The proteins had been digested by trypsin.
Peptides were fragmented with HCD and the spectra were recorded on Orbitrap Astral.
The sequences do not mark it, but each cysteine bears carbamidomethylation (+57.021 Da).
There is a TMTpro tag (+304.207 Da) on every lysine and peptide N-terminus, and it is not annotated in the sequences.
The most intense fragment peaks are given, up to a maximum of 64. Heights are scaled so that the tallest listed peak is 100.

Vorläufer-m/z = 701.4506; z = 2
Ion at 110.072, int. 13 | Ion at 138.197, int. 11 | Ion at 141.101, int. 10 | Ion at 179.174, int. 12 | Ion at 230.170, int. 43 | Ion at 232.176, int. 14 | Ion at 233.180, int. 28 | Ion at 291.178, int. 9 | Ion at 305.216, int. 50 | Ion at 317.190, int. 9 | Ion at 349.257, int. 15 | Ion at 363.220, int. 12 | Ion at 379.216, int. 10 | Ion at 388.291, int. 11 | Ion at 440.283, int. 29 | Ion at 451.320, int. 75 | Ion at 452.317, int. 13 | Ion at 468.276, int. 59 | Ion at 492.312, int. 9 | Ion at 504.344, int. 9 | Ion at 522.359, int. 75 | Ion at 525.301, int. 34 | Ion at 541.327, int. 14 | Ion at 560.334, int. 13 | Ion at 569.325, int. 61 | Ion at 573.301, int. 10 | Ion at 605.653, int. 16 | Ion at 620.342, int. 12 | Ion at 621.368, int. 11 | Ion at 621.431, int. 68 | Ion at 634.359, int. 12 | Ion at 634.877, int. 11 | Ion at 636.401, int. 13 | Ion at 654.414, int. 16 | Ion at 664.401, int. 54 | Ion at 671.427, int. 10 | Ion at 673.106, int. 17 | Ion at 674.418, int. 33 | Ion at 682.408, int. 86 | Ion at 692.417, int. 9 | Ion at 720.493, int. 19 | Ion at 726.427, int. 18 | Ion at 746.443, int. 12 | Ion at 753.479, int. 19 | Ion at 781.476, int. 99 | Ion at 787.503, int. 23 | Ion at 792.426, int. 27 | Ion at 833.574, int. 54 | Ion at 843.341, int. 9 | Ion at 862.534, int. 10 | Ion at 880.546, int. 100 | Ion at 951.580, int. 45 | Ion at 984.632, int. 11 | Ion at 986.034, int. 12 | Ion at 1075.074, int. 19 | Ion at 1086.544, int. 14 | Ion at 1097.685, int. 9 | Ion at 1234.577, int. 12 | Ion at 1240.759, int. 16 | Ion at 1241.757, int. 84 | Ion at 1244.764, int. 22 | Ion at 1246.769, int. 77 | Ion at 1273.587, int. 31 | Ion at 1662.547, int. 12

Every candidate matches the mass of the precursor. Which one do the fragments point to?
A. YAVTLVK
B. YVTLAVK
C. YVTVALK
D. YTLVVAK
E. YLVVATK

D (YTLVVAK).

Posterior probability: 0.99
Peaks accounted for: 451.320: y_1, 522.359: y_2, 621.431: y_3, 720.493: y_4, 833.574: y_5, 468.276: b_1, 569.325: b_2, 682.408: b_3, 781.476: b_4, 880.546: b_5, 951.580: b_6, 504.344: y_2-H2O, 664.401: b_3-H2O, 862.534: b_5-H2O, 440.283: a_1, 541.327: a_2, 654.414: a_3, 753.479: a_4, 305.216: intact tag